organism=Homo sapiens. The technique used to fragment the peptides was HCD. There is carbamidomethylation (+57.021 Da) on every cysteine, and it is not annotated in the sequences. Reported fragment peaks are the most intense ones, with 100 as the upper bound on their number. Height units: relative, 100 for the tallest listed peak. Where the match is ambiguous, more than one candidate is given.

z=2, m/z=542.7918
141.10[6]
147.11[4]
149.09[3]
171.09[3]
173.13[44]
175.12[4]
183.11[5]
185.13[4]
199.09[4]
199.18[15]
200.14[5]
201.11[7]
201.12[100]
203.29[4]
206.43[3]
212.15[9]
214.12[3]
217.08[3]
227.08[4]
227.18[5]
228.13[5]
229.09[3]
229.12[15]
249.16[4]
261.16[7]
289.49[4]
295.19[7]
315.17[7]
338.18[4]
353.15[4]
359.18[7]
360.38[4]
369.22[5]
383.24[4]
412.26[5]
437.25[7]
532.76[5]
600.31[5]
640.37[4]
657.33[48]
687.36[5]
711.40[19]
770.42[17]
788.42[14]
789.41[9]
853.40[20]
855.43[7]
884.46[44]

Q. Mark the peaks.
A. 175.12 y1 +R, 338.18 y2 +Y, 437.25 y3 +V, 600.31 y4 +Y, 657.33 y5 +G, 770.42 y6 +L, 884.46 y7 +N, 201.12 b2 +SL, 315.17 b3 +N, 183.11 b2-H2O, 173.13 a2, 200.14 internal LN-CO, 228.13 internal LN

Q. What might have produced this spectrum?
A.
1. SLNLGYVYR, probability 0.99